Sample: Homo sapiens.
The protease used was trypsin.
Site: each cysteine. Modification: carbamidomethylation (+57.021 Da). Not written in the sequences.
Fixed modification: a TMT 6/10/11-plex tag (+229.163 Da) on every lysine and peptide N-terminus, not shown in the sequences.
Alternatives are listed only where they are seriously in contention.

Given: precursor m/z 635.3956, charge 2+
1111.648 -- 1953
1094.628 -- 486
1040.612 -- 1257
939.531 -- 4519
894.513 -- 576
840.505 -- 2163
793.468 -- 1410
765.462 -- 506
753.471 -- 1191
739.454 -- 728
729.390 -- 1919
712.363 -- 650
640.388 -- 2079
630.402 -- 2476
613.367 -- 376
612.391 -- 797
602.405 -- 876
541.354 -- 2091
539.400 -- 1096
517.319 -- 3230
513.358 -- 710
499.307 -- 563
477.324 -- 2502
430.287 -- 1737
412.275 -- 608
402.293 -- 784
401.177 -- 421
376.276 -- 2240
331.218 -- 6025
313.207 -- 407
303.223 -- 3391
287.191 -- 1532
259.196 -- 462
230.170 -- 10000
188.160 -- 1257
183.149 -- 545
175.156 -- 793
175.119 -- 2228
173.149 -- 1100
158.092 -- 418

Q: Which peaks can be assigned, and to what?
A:
m/z 230.170: whole tag
m/z 331.218: b1
m/z 303.223: a1
m/z 517.319: b3
m/z 477.324: y2
m/z 630.402: b4
m/z 376.276: y1
m/z 840.505: y5
m/z 640.388: y3
m/z 430.287: b2
m/z 793.468: b5
m/z 753.471: y4
m/z 602.405: a4
m/z 612.391: b4-H2O
m/z 402.293: a2
m/z 412.275: b2-H2O
m/z 894.513: b6
m/z 499.307: b3-H2O

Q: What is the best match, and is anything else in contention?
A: TVSLYTK 99%

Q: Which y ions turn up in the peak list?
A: y1, y2, y3, y4 and y5.

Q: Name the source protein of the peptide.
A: Tyrosine-protein kinase Tec (TEC, P42680), residues 282 to 288.

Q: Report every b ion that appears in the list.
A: b1, b2, b3, b4, b5 and b6.